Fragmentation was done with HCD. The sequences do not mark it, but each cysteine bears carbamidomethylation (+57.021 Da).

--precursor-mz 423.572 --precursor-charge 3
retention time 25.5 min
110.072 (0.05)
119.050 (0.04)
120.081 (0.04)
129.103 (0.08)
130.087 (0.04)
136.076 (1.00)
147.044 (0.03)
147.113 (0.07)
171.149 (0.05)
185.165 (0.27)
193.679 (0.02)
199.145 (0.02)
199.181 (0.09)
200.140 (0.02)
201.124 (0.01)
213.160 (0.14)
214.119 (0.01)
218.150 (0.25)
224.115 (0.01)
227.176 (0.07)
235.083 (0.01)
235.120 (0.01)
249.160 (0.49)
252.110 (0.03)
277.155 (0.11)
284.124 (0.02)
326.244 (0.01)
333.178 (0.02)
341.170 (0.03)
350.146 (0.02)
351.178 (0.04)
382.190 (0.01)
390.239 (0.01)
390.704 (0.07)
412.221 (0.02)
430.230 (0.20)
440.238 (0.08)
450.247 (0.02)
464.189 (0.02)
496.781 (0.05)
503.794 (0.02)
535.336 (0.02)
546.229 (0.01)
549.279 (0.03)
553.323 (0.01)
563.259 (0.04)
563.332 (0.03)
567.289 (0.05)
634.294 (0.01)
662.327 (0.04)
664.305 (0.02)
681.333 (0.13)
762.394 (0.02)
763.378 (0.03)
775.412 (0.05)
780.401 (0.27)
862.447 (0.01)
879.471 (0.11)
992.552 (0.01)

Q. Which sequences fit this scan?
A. YLLVVNHPDAK - high

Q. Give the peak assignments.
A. 110.07 -> imm H | 129.10 -> y1-H2O | 130.09 -> y1-NH3 | 136.08 -> imm Y | 147.11 -> y1 | 171.15 -> int. VV-CO | 185.17 -> int. LV-CO | 199.15 -> int. VV | 199.18 -> int. LL-CO | 200.14 -> y2-H2O | 201.12 -> y2-NH3 | 213.16 -> int. LV | 214.12 -> int. VN | 218.15 -> y2 | 224.12 -> int. NH-CO | 227.18 -> int. LL | 235.12 -> int. HP | 249.16 -> a2 | 252.11 -> int. NH | 277.16 -> b2 | 284.12 -> int. PDA | 326.24 -> int. LLV | 333.18 -> y3 | 341.17 -> y6^2+ | 350.15 -> int. HPD | 351.18 -> int. VNH | 382.19 -> y7-NH3^2+ | 390.24 -> b3 | 390.70 -> y7^2+ | 412.22 -> y4-H2O | 430.23 -> y4 | 440.24 -> y8^2+ | 450.25 -> int. VVNH | 464.19 -> int. NHPD | 496.78 -> y9^2+ | 549.28 -> y5-H2O | 553.32 -> y10^2+ | 567.29 -> y5 | 664.31 -> y6-NH3 | 681.33 -> y6 | 762.39 -> y7-H2O | 763.38 -> y7-NH3 | 780.40 -> y7 | 862.45 -> y8-NH3 | 879.47 -> y8 | 992.55 -> y9

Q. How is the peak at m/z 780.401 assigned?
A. The peak at m/z 780.401 belongs to y7, i.e. the last 7 residues (VNHPDAK), charge 1+.

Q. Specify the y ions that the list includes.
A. y1, y2, y3, y4, y5, y6, y7, y8, y9 and y10.

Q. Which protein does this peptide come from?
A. Serum paraoxonase/arylesterase 1 (PON1, P27169), residues 128 to 138.

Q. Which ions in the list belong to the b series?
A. b2 and b3.